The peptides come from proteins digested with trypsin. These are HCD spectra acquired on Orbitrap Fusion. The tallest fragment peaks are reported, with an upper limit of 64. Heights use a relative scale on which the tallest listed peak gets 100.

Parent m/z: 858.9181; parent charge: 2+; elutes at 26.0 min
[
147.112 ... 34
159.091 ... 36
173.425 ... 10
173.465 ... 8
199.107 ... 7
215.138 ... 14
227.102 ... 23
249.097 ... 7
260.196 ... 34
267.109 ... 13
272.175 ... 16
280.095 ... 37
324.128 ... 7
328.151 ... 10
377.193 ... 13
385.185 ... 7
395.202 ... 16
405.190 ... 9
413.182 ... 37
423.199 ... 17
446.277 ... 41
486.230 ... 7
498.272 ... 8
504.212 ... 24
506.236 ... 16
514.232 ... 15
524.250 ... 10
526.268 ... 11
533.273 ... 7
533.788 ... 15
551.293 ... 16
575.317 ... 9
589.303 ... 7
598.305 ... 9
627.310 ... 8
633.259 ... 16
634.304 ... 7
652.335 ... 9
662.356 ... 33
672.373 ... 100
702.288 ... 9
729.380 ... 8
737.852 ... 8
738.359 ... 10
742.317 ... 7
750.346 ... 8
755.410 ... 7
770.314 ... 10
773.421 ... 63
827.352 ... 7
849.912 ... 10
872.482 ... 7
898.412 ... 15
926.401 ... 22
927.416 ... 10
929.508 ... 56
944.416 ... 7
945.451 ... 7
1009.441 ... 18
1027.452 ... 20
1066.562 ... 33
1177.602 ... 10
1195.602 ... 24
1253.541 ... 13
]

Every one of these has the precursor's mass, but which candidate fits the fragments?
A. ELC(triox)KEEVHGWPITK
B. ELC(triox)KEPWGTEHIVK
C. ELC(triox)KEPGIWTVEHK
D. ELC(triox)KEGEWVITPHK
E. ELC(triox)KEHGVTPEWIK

Option E: ELC(triox)KEHGVTPEWIK.

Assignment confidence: 90%
Labelled peaks:
147.112	y1+
260.196	y2+
446.277	y3+
575.317	y4+
672.373	y5+
773.421	y6+
872.482	y7+
929.508	y8+
1066.562	y9+
533.788	y9++
1195.602	y10+
598.305	y10++
662.356	y11++
737.852	y12++
944.416	b8+
755.410	y6-H2O+
1177.602	y10-H2O+
589.303	y10-H2O++
504.212	b4-H2O+
633.259	b5-H2O+
770.314	b6-H2O+
926.401	b8-H2O+
1027.452	b9-H2O+
514.232	b9-H2O++
1253.541	b11-H2O+
215.138	a2+
849.912	prec-H2O++
199.107	TP internal
227.102	PE internal
249.097	EH-H2O internal
267.109	EH internal
280.095	C(triox)K internal
324.128	EHG internal
328.151	TPE internal
377.193	KEH-H2O internal
395.202	KEH internal
413.182	PEW internal
423.199	EHGV internal
526.268	PEWI internal
159.091	imm(W)
738.359	y12++ isotope